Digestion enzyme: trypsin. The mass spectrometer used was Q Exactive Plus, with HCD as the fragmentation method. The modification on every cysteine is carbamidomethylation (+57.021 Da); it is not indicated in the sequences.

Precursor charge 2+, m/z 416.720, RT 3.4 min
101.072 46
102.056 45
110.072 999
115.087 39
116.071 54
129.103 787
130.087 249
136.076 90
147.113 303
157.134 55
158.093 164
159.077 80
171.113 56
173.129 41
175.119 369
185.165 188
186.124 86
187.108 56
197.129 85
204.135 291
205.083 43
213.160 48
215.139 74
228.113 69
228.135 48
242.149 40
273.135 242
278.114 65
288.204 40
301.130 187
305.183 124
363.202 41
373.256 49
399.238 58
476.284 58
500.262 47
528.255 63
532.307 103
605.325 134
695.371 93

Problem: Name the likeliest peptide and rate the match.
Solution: HYGGLTGK
Assignment confidence: 0.99

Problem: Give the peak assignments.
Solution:
| m/z | ion |
|---|---|
| 110.072 | imm H |
| 129.103 | y1-H2O |
| 147.113 | y1 |
| 204.135 | y2 |
| 130.087 | y1-NH3 |
| 273.135 | a2 |
| 301.130 | b2 |
| 305.183 | y3 |
| 532.307 | y6 |
| 695.371 | y7 |
| 136.076 | imm Y |
| 186.124 | y2-H2O |
| 197.129 | internal LT-H2O |
| 159.077 | internal TG |
| 215.139 | internal LT |
| 278.114 | internal YGG |
| 528.255 | b5 |
| 171.113 | internal GL |
| 187.108 | y2-NH3 |
| 228.135 | internal GGL |
| 500.262 | a5 |

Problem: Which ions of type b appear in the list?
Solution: b2 and b5.